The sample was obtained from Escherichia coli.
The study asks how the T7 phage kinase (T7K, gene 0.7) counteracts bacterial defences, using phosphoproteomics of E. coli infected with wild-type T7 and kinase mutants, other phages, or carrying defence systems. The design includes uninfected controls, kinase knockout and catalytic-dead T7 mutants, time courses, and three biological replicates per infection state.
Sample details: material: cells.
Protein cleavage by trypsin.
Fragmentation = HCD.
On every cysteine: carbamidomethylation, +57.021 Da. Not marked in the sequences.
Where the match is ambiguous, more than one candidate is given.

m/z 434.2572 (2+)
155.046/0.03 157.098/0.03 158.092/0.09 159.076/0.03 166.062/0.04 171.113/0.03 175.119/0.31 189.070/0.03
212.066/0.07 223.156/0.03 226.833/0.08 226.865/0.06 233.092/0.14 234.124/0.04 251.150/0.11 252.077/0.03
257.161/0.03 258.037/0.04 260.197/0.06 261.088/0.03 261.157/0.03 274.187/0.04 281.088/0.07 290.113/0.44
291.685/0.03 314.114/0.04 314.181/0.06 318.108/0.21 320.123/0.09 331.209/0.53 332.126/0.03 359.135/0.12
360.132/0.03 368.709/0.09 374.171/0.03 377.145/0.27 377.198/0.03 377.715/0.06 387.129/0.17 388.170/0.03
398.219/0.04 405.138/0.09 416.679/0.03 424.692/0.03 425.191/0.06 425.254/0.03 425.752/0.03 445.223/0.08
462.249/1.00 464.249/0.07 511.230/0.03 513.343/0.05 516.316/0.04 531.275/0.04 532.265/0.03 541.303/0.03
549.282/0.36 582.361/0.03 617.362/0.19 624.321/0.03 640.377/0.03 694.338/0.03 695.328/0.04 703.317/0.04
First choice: LHTVLER
Confidence: 95%
Mods: none; Error: +2.8 ppm; Cleavages seen: 4 of 6; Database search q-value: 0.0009; Protein match: ATP-dependent protease ATPase subunit HslU (hslU, P0A6H6); Protein positions: 395-401; Protein's organism: Escherichia coli; Neutral mass: 866.500 Da; Order not shown by the fragments: V4-E6
Peak annotations:
175.119 y1
617.362 y5
251.150 b2
158.092 y1-NH3
368.709 y6-H2O^2
377.715 y6^2
516.316 y4
425.752 precursor-H2O^2 M+1
223.156 a2
425.254 precursor-H2O^2